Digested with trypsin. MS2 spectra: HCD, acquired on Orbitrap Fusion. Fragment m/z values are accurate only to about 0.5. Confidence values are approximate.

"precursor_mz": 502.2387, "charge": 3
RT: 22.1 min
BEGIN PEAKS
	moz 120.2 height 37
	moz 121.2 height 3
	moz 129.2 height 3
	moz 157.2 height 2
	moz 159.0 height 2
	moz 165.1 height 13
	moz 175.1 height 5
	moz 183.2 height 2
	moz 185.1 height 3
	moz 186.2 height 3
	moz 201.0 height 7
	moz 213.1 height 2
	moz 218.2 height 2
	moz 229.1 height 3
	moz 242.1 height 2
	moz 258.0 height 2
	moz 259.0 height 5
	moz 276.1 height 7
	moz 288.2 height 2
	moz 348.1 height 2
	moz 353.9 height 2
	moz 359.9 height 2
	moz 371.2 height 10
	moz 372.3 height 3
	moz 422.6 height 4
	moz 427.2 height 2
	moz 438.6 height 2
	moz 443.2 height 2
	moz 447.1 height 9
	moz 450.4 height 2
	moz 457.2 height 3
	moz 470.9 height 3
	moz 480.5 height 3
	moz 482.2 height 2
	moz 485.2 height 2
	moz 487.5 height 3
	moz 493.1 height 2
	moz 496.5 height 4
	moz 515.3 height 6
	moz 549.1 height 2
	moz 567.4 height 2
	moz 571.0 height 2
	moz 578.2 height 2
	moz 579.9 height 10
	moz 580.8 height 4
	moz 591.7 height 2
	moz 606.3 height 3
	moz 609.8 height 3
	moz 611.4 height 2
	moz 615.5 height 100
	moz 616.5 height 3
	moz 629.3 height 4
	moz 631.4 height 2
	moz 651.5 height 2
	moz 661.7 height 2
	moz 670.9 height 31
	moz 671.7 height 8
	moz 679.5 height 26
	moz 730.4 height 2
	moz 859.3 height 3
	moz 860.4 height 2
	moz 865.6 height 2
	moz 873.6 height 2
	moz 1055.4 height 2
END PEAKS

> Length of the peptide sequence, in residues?
Number of residues: 12.

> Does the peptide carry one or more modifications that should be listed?
The answer is no.

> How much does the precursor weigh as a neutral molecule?
A neutral mass of 1503.694 Da follows from (m/z − 1.00728) × 3.

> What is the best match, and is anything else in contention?
- FQAEREDEEPVR (99%)

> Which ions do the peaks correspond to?
175.1 → y1 +R
371.2 → y3 +PV
186.2 → y3(2+)
629.3 → y5 +EE
515.3 → y8(2+) +RED
579.9 → y9(2+) +E
615.5 → y10(2+) +A
679.5 → y11(2+) +Q
276.1 → b2 +FQ
157.2 → y1-H2O
482.2 → y4-H2O
447.1 → y11-H2O(3+)
259.0 → b2-NH3
165.1 → b3-H2O(2+)
120.2 → Imm-F
372.3 → y3 13C

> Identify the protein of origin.
Glycosyltransferase family 4 protein (KEC54_15120, A0AAX3WA25), residues 197 to 208; the same sequence is also encoded elsewhere (other genes: 2).

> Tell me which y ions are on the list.
y1, y3, y5, y8, y9, y10 and y11.

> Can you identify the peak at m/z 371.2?
That's y3 at m/z 371.2, in other words the last 3 residues (PVR), charge 1+.